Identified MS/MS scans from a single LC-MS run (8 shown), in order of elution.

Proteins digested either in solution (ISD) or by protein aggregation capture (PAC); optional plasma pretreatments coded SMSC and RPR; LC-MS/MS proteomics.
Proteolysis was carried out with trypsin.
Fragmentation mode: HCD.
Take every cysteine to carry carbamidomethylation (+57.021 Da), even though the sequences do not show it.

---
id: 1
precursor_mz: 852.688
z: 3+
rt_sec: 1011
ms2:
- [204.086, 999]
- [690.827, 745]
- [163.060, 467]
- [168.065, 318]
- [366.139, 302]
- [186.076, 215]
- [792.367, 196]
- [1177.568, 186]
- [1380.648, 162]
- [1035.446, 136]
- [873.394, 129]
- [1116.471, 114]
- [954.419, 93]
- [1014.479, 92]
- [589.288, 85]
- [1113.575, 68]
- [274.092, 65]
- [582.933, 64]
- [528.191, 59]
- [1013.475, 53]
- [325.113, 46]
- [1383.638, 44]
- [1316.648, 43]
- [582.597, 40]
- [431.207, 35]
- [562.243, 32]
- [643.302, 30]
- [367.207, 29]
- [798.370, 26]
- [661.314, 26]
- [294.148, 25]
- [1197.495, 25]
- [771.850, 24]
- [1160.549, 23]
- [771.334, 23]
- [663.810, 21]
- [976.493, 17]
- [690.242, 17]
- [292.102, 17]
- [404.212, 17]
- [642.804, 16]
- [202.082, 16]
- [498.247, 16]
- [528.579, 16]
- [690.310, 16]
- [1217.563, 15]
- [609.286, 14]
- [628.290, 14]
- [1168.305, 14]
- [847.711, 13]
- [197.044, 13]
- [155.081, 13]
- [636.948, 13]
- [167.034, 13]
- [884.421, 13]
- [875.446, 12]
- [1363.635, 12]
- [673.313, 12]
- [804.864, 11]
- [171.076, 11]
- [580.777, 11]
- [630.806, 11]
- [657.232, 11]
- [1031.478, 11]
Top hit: NSTTLVMHM[+15.9949]K plus an N-glycan near 1378 Da; its composition is open, probability 90%
Peaks accounted for:
HexNAc-2H2O	168.065
HexNAc-H2O	186.076
b2	202.082
HexNAc	204.086
y2	294.148
HexHexNAc	366.139
y3-CH4SO	367.207
y3	431.207
y4-CH4SO	498.247
Hex2HexNAc	528.191
Y2+++	528.579
y4	562.243
Y3+++	582.597
Y3+++ 13C	582.933
Y0++	589.288
y5	661.314
Y1++	690.827
Y2++	792.367
Y3++	873.394
y7	875.446
b8	884.421
Y4++	954.419
y8	976.493
Y5++	1035.446
Y0	1177.568
Y1	1380.648

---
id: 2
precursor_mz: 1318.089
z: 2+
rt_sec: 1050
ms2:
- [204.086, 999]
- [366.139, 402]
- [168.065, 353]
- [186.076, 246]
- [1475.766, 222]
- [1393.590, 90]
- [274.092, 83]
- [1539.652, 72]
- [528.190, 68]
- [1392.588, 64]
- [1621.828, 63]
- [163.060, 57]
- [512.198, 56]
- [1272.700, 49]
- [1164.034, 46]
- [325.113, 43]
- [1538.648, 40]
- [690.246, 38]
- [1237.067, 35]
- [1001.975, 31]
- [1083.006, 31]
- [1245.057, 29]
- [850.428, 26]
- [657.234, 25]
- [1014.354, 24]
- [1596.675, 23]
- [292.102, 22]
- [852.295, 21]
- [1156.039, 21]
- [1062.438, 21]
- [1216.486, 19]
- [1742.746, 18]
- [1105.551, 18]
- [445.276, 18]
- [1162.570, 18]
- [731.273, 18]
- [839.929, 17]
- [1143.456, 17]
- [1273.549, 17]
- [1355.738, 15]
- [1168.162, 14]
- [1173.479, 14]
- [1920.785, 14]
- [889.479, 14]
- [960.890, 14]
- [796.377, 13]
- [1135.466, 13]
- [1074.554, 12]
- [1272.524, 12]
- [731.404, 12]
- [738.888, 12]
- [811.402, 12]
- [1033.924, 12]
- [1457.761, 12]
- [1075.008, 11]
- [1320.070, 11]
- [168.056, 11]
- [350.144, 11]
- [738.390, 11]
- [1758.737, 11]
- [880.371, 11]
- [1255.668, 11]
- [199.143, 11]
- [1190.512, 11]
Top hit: VVANGTGTQGQLK carrying about 1362 Da of N-glycan of unsettled composition, probability 90%
Peaks accounted for:
HexNAc-2H2O	168.065
HexNAc-H2O	186.076
b2	199.143
HexNAc	204.086
HexHexNAc	366.139
y4	445.276
HexHexNAcFuc	512.198
Hex2HexNAc	528.190
y7	731.404
Y1++	738.390
Y1++ 13C	738.888
b9-NH3	811.402
Y2++	839.929
y9	889.479
Y4++	1001.975
y11	1074.554
Y5++	1083.006
Y0	1272.700
Y1	1475.766
Y1+Fuc	1621.828

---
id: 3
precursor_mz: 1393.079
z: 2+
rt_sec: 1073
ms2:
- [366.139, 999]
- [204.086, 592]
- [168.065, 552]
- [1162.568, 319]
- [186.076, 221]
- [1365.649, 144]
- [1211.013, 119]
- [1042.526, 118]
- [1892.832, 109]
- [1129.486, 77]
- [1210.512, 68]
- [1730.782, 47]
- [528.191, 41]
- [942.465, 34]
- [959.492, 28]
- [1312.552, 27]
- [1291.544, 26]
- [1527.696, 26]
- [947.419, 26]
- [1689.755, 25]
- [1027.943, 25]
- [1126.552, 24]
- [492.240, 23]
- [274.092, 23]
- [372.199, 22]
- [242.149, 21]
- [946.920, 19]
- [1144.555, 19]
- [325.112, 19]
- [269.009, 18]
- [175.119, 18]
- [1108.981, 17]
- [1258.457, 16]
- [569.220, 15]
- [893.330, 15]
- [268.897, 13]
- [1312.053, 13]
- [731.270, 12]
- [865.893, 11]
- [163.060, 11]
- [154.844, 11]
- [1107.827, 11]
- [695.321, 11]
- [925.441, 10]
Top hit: LQLSNDN[+1825.6610]R, probability 90%
Peaks accounted for:
HexNAc-2H2O	168.065
y1	175.119
HexNAc-H2O	186.076
HexNAc	204.086
b2	242.149
HexHexNAc	366.139
Hex2HexNAc	528.191
Y0	959.492
Y1	1162.568
Y2	1365.649
Y3	1527.696
Y4	1689.755

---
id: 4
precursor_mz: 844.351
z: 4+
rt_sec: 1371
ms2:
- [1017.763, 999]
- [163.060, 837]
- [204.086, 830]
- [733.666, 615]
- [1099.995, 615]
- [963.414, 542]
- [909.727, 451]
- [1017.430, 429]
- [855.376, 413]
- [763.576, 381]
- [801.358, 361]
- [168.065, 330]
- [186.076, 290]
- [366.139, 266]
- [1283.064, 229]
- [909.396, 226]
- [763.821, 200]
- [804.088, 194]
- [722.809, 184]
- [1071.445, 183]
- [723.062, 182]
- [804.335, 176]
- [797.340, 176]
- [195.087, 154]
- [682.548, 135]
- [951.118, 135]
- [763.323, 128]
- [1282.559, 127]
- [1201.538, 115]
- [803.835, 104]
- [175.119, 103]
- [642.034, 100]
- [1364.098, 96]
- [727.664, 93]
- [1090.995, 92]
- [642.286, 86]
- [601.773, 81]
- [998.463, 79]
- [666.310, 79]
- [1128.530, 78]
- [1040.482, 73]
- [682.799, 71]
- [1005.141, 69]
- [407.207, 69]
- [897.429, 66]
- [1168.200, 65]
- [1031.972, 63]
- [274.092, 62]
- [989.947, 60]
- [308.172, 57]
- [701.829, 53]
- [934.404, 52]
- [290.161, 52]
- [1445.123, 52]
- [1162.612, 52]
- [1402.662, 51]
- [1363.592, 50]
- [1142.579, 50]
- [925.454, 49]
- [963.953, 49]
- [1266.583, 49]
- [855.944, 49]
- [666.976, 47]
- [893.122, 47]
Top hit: HGLESASDHHGNFSITMR plus an N-glycan near 1378 Da; its composition is open, probability 90%
Peaks accounted for:
HexNAc-2H2O	168.065
y1	175.119
HexNAc-H2O	186.076
b2	195.087
HexNAc	204.086
b3-H2O	290.161
b3	308.172
HexHexNAc	366.139
y3	407.207
Y5++++	722.809
Y5++++ 13C	723.062
Y1+++	733.666
b8	797.340
Y2+++	801.358
Y3+++	855.376
Y4+++	909.396
Y4+++ 13C	909.727
y8	925.454
b9	934.404
Y5+++	963.414
Y0++	998.463
Y1++	1099.995
Y2++	1201.538
Y3++	1282.559
Y3++ 13C	1283.064
Y4++	1363.592
Y4++ 13C	1364.098

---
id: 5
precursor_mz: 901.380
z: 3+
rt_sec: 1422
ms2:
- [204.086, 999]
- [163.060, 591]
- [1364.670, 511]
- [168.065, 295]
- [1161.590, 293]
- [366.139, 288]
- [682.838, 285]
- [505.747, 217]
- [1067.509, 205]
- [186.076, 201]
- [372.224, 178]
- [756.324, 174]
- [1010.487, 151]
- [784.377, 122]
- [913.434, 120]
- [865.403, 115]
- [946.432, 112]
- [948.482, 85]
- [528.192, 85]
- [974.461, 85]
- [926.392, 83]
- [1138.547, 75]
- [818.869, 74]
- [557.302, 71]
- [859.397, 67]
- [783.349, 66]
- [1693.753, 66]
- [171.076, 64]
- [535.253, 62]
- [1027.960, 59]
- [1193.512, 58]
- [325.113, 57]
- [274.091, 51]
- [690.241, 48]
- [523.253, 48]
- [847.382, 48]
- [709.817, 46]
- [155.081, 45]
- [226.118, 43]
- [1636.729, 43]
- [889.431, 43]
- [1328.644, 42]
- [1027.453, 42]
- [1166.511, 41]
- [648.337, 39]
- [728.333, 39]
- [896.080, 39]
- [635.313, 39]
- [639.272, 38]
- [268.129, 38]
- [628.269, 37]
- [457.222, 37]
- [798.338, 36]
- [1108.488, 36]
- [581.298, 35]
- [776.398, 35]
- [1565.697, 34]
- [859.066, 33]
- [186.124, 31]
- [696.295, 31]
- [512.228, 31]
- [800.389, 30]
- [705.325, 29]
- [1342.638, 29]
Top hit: NVTAQICIDK plus an N-glycan near 1541 Da; its composition is open, probability 90%
Peaks accounted for:
HexNAc-2H2O	168.065
HexNAc-H2O	186.076
a2	186.124
HexNAc	204.086
y4++	268.129
HexHexNAc	366.139
Y2+++	523.253
Hex2HexNAc	528.192
y4	535.253
Y0++	581.298
y5	648.337
Y1++	682.838
y6	776.398
Y2++	784.377
Y3++	865.403
Y4++	946.432
y8	948.482
Y5++	1027.453
Y5++ 13C	1027.960
Y0	1161.590
Y1	1364.670

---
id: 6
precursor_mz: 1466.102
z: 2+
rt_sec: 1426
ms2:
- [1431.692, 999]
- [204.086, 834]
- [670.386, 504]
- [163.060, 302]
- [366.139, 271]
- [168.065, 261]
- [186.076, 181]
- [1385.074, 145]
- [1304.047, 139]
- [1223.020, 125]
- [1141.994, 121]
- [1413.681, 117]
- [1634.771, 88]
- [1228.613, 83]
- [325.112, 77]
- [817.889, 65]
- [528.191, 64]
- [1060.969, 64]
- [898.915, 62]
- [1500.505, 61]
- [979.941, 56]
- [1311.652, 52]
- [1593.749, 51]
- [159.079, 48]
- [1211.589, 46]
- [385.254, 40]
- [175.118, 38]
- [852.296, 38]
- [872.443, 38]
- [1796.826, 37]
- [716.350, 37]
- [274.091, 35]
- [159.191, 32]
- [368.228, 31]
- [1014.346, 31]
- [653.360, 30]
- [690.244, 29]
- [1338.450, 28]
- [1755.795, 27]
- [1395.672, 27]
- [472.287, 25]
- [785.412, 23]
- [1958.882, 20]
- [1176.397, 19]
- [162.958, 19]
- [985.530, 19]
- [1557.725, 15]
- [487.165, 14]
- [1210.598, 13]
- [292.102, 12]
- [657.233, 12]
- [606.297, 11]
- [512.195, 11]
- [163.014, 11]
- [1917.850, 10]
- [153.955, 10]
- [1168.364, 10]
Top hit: ENISDPTSPLR with an N-glycan of about 1703 Da, composition not settled, probability 90%
Peaks accounted for:
HexNAc-2H2O	168.065
y1	175.118
HexNAc-H2O	186.076
HexNAc	204.086
HexHexNAc	366.139
y3-NH3	368.228
y3	385.254
y4	472.287
Hex2HexNAc	528.191
y6-NH3	653.360
y6	670.386
Y1++	716.350
y7	785.412
Y2++	817.889
y8	872.443
Y3++	898.915
Y4++	979.941
y9	985.530
Y5++	1060.969
Y0	1228.613
Y1	1431.692
Y2	1634.771
Y3	1796.826
Y4	1958.882

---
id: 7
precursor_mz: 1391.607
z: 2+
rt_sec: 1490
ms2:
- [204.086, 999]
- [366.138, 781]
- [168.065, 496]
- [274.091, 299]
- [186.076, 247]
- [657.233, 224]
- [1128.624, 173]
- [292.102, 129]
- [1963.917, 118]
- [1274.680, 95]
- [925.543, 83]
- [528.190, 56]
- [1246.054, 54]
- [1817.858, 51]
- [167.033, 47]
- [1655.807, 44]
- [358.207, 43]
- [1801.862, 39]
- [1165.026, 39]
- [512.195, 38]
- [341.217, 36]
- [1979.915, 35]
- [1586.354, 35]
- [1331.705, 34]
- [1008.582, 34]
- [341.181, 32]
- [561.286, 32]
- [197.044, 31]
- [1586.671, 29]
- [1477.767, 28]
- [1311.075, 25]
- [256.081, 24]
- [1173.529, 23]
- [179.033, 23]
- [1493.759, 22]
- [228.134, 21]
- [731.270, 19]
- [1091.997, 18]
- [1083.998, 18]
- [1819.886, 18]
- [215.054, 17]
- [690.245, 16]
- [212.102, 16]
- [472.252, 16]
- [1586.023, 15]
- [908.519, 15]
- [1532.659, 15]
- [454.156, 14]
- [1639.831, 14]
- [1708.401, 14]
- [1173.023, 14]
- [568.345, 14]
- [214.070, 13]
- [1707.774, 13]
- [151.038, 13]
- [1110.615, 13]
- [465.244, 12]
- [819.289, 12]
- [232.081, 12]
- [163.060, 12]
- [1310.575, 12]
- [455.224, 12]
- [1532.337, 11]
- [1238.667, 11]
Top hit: LLNINPN[+1856.6556]K, probability 90%
Peaks accounted for:
HexNAc-2H2O	168.065
HexNAc-H2O	186.076
HexNAc	204.086
internal-NP	212.102
internal-LN	228.134
NeuAc-H2O	274.091
NeuAc	292.102
y3-NH3	341.181
b3	341.217
y3	358.207
HexHexNAc	366.138
y4-NH3	455.224
y4	472.252
HexHexNAcFuc	512.195
Hex2HexNAc	528.190
b5	568.345
HexHexNAcNeuAc	657.233
Y0	925.543
Y1	1128.624
Y1+Fuc	1274.680
Y2	1331.705
Y2+Fuc	1477.767
Y3	1493.759
Y4	1655.807
Y5	1817.858

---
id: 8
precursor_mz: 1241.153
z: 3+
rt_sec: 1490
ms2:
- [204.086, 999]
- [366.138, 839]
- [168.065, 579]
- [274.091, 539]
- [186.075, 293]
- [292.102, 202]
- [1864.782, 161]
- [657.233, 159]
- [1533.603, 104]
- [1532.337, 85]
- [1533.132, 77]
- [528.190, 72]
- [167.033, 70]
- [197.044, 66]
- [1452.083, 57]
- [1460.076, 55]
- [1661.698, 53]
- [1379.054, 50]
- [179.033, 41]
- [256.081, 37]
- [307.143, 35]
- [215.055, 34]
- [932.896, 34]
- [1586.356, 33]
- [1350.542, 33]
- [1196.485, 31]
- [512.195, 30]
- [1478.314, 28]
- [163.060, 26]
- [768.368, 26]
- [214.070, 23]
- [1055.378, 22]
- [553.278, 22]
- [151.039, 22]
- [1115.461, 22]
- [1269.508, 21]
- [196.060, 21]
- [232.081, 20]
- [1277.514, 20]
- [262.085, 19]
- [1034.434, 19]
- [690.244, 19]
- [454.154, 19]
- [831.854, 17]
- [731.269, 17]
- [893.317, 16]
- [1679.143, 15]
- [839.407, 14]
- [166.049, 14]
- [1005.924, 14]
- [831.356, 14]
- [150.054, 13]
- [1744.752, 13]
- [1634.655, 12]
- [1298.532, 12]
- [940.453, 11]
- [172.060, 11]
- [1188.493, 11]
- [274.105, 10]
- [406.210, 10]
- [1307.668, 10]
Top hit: TCVSN[+2059.7349]CTASQFVCK, probability 90%
Peaks accounted for:
HexNAc-2H2O	168.065
HexNAc-H2O	186.075
HexNAc	204.086
b2	262.085
NeuAc-H2O	274.091
NeuAc	292.102
y2	307.143
HexHexNAc	366.138
y3	406.210
HexHexNAcFuc	512.195
Hex2HexNAc	528.190
y4	553.278
HexHexNAcNeuAc	657.233
y6	768.368
Y0++	831.356
Y0++ 13C	831.854
y7	839.407
Y1++	932.896
y8	940.453
Y1+Fuc++	1005.924
Y2++	1034.434
Y3++	1115.461
Y4++	1196.485
Y5++	1277.514
Y0	1661.698
Y1	1864.782